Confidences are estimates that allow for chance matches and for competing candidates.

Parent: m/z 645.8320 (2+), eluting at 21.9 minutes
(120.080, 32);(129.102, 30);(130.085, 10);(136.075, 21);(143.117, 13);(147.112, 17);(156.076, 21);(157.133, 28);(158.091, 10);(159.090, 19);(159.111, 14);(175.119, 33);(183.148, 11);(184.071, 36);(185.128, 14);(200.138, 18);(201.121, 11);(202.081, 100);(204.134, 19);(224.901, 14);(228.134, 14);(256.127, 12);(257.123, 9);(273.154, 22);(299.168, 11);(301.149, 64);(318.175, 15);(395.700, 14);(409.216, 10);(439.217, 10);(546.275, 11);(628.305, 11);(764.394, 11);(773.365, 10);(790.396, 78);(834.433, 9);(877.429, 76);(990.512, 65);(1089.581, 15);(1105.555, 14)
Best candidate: [Carbamidomethyl]-SGVLSPFHFSR (prob. 75%)
Precursor neutral mass: 1289.649 Da
Interpreted peaks:
mz,ion
175.119,y1+ +R
409.216,y3+ +FS
546.275,y4+ +H
790.396,y6+ +PF
395.700,y6++
877.429,y7+ +S
439.217,y7++
990.512,y8+ +L
1089.581,y9+ +V
202.081,b2+ +[Carbamidomethyl]-SG
301.149,b3+ +V
158.091,y1-NH3+
773.365,y6-NH3+
184.071,b2-H2O+
273.154,a3+
201.121,internal LS
120.080,immonium F

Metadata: The material is from Arabidopsis thaliana. Sample details: material: anthers; time: flower stage 12-15; extract: immunoprecipitate. The proteins had been digested by trypsin. MS/MS on LTQ, fragmentation by HCD.